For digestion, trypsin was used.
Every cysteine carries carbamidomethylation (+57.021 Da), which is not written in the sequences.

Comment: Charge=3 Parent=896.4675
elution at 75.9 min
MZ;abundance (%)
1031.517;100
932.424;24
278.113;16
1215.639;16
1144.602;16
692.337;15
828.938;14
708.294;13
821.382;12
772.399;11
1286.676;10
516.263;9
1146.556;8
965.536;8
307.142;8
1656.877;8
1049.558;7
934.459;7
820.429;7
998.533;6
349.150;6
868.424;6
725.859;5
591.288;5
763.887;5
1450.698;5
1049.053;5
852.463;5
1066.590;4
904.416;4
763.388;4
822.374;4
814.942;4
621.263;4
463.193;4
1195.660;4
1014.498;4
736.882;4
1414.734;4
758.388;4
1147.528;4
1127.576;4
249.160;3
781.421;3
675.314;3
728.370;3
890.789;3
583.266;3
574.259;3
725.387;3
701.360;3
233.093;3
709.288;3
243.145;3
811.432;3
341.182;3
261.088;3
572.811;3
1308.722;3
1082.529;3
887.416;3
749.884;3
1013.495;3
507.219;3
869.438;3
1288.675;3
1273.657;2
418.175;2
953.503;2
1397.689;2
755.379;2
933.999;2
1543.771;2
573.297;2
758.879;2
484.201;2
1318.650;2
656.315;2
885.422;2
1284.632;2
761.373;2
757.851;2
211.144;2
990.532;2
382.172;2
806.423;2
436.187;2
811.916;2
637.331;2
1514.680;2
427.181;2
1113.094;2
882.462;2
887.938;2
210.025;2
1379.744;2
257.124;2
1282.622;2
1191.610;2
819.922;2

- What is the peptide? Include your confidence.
  YNANKTPDKLQQAALPLLSNAECK
Confidence: 99%

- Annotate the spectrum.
  * 211.144 = int(LP)
* 243.145 = int(NK)
* 257.124 = int(QQ)
* 261.088 = b2-NH3
* 278.113 = b2
* 307.142 = y2
* 341.182 = int(PDK)
* 349.150 = b3
* 418.175 = y3-H2O
* 436.187 = y3
* 463.193 = b4
* 507.219 = y4
* 516.263 = y9(2+)
* 572.811 = y10(2+)
* 573.297 = b10(2+)
* 574.259 = b5-NH3
* 591.288 = b5
* 621.263 = y5
* 637.331 = b11(2+)
* 675.314 = b6-NH3
* 692.337 = b6
* 701.360 = b12(2+)
* 708.294 = y6
* 728.370 = b13-NH3(2+)
* 736.882 = b13(2+)
* 763.388 = b14-H2O(2+)
* 763.887 = b14-NH3(2+)
* 772.399 = b14(2+)
* 819.922 = b15-H2O(2+)
* 820.429 = b15-NH3(2+)
* 821.382 = y7
* 828.938 = b15(2+)
* 890.789 = prec-NH3(3+)
* 904.416 = b8
* 933.999 = b17(2+)
* 934.459 = y8
* 998.533 = y18(2+)
* 1013.495 = y9-H2O
* 1014.498 = b9-H2O
* 1031.517 = y9
* 1049.053 = y19(2+)
* 1049.558 = y19(2+) 13C
* 1113.094 = y20(2+)
* 1127.576 = b10-H2O
* 1144.602 = y10
* 1215.639 = y11
* 1273.657 = b11
* 1286.676 = y12
* 1397.689 = y13-NH3
* 1414.734 = y13
* 1543.771 = b14
* 1656.877 = b15

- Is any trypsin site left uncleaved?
  Cleavage did not occur after K5 and K9; the total is 2.

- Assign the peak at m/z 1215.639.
  The peak at m/z 1215.639 is assigned to y11, which represents the last 11 residues (ALPLLSNAECK), charge 1+.

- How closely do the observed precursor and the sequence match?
  The error is +2.2 ppm, given a calculated m/z of 896.4656.

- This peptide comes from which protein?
  Chymotrypsinogen B2 (CTRB2, Q6GPI1, Homo sapiens), residues 164 to 187 (not unique: other genes encoding it, 1).